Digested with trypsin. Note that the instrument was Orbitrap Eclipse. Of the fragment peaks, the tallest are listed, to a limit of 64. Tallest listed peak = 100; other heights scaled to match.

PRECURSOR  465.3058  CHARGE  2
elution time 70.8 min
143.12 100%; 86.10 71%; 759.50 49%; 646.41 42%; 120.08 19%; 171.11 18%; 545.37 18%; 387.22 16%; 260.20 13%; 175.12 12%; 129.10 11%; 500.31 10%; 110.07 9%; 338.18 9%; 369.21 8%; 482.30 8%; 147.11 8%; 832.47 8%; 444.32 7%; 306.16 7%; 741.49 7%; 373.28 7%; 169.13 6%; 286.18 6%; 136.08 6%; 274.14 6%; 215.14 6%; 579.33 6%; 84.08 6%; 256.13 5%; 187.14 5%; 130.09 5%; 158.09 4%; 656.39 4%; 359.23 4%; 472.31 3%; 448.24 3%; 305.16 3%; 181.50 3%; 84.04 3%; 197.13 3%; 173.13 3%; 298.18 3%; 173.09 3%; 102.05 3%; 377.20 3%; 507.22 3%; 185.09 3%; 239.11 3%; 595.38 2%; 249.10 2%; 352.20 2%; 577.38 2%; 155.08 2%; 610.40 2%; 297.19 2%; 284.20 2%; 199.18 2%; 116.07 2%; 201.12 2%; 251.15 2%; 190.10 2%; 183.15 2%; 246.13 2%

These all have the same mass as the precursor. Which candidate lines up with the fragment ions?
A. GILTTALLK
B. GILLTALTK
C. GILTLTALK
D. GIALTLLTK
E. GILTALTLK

GILTTALLK, choice A. The counts of b and y ions that match are 9 for A, 5 for B, 7 for C, 3 for D and 7 for E.

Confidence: 99%
Peak annotations: K-NH3 immonium (84.08), L/I immonium (86.10), y1-H2O (129.10), y1-NH3 (130.09), a2 (143.12), y1 (147.11), internal-TA-H2O (155.08), b2 (171.11), internal-TA (173.09), internal-LT-CO (187.14), internal-LT-H2O (197.13), internal-LT (215.14), internal-TTA-H2O (256.13), y2 (260.20), internal-TTA (274.14), b3 (284.20), internal-TAL (286.18), y3 (373.28), internal-LTTA (387.22), y4 (444.32), y5 (545.37), y6 (646.41), y7-H2O (741.49), y7 (759.50)